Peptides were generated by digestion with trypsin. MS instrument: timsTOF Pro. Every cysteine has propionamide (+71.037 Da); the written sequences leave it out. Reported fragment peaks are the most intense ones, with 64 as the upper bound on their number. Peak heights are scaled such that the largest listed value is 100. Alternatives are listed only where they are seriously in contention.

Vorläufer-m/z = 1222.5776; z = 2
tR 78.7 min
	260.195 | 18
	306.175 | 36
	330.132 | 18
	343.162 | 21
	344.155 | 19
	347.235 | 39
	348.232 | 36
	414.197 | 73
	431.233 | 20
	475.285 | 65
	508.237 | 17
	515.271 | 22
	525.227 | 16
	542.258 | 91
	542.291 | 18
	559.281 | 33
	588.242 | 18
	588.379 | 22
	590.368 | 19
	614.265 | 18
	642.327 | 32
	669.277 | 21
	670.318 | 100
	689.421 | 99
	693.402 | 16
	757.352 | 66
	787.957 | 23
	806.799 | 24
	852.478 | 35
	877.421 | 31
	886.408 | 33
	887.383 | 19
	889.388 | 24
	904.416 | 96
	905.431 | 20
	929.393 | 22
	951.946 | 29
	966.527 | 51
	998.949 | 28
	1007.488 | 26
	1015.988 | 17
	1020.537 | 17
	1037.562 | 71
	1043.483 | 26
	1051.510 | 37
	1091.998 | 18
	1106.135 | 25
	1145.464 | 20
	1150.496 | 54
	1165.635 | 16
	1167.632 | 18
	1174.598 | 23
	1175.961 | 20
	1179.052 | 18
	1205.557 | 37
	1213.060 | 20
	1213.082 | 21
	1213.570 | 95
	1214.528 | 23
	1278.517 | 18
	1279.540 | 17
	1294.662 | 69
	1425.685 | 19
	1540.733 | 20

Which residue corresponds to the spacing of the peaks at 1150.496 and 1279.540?
The residue mass of glutamate (E) is 129.043, which matches the gap of 129.044.

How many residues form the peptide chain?
21 residues long.

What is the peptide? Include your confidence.
DNLAQQSFN[+0.9840]MEQANYTIQSLK
Conf.: 0.98
Close rivals: none

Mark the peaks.
y2 = 260.195 | b3 = 343.162 | internal-QQS = 344.155 | y3 = 347.235 | b4 = 414.197 | y4 = 475.285 | b5-NH3 = 525.227 | b5 = 542.258 | y5 = 588.379 | b6 = 670.318 | y6 = 689.421 | b7 = 757.352 | y7 = 852.478 | b8-H2O = 886.408 | b8-NH3 = 887.383 | b8 = 904.416 | y16^2+ = 951.946 | y8 = 966.527 | y17^2+ = 1015.988 | y9-NH3 = 1020.537 | y9 = 1037.562 | y18^2+ = 1051.510 | b10 = 1150.496 | y10 = 1165.635 | p-H2O^2+ = 1213.570 | b11 = 1279.540 | y11 = 1294.662 | y12 = 1425.685 | y13 = 1540.733